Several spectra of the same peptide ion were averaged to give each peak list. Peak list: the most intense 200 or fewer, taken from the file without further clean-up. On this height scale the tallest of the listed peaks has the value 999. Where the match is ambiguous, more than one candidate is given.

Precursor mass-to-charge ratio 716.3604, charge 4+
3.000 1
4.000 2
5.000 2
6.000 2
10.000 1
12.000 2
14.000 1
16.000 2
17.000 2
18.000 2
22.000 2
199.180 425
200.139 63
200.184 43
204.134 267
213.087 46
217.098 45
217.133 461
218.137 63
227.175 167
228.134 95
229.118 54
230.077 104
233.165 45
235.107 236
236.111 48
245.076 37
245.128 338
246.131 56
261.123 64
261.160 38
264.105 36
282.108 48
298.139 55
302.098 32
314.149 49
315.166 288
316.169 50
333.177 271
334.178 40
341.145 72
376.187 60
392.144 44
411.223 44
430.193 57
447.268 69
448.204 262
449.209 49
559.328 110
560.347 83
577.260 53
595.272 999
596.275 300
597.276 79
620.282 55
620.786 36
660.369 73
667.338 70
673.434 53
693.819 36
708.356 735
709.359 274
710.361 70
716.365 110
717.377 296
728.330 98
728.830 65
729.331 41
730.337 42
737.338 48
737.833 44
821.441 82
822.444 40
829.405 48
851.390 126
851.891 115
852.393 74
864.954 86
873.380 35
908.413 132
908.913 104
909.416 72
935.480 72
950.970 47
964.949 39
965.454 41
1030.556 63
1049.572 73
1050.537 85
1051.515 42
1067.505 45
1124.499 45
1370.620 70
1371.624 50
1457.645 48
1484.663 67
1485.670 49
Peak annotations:
y2	204.13
y3	333.18
y4	448.20
y5	595.27
y5++	298.14
y6	708.36
y7	821.44
y7++	411.22
y8	935.48
b2	227.18
y3-H2O	315.17
y4-H2O	430.19
y5-H2O	577.26
a2	199.18
p++++	716.37
internal NL-CO	200.14
internal PD	213.09
internal FS-H2O	217.10
internal PF-CO	217.13
internal NL	228.13
internal LD	229.12
internal DN	230.08
internal IF-CO	233.17
internal FS	235.11
internal DE	245.08
internal PF	245.13
internal IF	261.16
internal DEG	302.10
internal IFD	376.19
internal FDE	392.14
a2 isotope	200.18
internal PF-CO isotope	218.14
internal FS isotope	236.11
internal PF isotope	246.13
y3-H2O isotope	316.17
y3 isotope	334.18
y4 isotope	449.21
y5 isotope	596.28
y5 2nd isotope	597.28
y6 isotope	709.36
y6 2nd isotope	710.36
y7 isotope	822.44
Interpretation: LLPFSPDSVVTHGDFSLDNLIFDEGK (confidence 90%)
Modified residues: none
Backbone bonds with an ion: 8 of 25
Order taken from the database: P3-D18, G25-K26

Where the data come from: This one is from Escherichia coli. Precursors were fragmented using HCD.